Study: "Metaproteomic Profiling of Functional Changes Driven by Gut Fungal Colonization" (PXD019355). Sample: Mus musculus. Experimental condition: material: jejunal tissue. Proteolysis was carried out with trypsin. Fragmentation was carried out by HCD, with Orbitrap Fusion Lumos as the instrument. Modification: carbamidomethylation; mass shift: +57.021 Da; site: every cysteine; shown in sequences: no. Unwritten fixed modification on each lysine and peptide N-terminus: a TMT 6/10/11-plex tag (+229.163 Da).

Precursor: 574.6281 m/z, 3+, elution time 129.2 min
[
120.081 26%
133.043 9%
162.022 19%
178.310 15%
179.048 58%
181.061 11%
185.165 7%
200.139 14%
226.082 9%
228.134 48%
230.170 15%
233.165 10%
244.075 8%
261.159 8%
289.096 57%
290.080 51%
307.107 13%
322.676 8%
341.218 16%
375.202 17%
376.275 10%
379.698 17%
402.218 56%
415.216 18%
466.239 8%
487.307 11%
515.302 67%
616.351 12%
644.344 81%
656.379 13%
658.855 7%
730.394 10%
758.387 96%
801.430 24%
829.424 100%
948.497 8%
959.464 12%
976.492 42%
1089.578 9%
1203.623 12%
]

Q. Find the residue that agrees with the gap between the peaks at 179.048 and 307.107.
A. For a gap of 128.059, the match is glutamine (Q), with residue mass 128.059.

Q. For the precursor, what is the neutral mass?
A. The value is 1720.862 Da, the product of (m/z − 1.00728) and 3.

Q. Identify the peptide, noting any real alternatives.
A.
#1 GDLENAFLNLVQC (confidence 0.99)

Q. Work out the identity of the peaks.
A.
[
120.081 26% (imm F)
133.043 9% (imm C(cam))
162.022 19% (unassigned)
178.310 15% (unassigned)
179.048 58% (y1)
181.061 11% (unassigned)
185.165 7% (unassigned)
200.139 14% (internal-LN-CO)
226.082 9% (unassigned)
228.134 48% (internal-LN)
230.170 15% (cleaved tag)
233.165 10% (internal-FL-CO)
244.075 8% (unassigned)
261.159 8% (internal-FL)
289.096 57% (y2-H2O)
290.080 51% (y2-NH3)
307.107 13% (y2)
322.676 8% (unassigned)
341.218 16% (internal-LNL)
375.202 17% (internal-FLN)
376.275 10% (unassigned)
379.698 17% (unassigned)
402.218 56% (b2)
415.216 18% (unassigned)
466.239 8% (unassigned)
487.307 11% (a3)
515.302 67% (b3)
616.351 12% (a4)
644.344 81% (b4)
656.379 13% (unassigned)
658.855 7% (unassigned)
730.394 10% (a5)
758.387 96% (b5)
801.430 24% (a6)
829.424 100% (b6)
948.497 8% (a7)
959.464 12% (b7-NH3)
976.492 42% (b7)
1089.578 9% (b8)
1203.623 12% (b9)
]